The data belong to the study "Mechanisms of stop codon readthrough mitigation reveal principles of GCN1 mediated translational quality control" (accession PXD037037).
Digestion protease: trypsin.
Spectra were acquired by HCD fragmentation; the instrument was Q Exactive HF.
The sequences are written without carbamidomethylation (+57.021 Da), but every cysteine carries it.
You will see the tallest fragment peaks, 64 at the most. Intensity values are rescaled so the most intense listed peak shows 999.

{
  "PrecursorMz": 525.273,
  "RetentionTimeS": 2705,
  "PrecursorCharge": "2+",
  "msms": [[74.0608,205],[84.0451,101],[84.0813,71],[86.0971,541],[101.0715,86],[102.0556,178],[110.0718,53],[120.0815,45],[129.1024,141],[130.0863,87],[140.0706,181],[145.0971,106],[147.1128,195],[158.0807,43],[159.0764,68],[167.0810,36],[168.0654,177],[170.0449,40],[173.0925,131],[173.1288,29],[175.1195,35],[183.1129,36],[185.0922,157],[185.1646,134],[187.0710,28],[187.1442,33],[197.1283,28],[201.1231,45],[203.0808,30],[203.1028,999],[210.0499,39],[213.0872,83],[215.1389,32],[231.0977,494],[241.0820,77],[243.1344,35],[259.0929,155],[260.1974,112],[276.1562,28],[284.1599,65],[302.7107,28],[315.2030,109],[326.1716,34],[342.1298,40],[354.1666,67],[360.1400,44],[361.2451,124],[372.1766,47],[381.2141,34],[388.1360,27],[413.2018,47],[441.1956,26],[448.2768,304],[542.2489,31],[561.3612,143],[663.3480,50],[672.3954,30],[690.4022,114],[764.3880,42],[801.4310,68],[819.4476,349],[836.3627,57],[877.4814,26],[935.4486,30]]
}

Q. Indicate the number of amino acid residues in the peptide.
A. Peptide length = 9 residues.

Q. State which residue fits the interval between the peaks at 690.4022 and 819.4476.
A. For a gap of 129.0454, the match is glutamate (E), with residue mass 129.0426.

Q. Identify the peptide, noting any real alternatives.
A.
1. TEEEISTLK, probability 0.99

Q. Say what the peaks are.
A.
74.0608: a1
84.0451: E-H2O immonium
84.0813: K-NH3 immonium
86.0971: L/I immonium
102.0556: E immonium
129.1024: y1-H2O
130.0863: y1-NH3
147.1128: y1
173.1288: internal IS-CO
183.1129: internal IS-H2O
187.1442: internal TL-CO
197.1283: internal TL-H2O
201.1231: internal IS
203.1028: a2
213.0872: b2-H2O
215.1389: internal TL
231.0977: b2
241.0820: internal EE-H2O
243.1344: internal EI
259.0929: internal EE
260.1974: y2
342.1298: b3-H2O
354.1666: internal EEI-H2O
360.1400: b3
361.2451: y3
372.1766: internal EEI
388.1360: internal EEE
448.2768: y4
561.3612: y5
672.3954: y6-H2O
690.4022: y6
801.4310: y7-H2O
819.4476: y7

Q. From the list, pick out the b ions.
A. b2 and b3.

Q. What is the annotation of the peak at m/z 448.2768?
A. m/z 448.2768 is y4: the last 4 residues (STLK), charge 1+.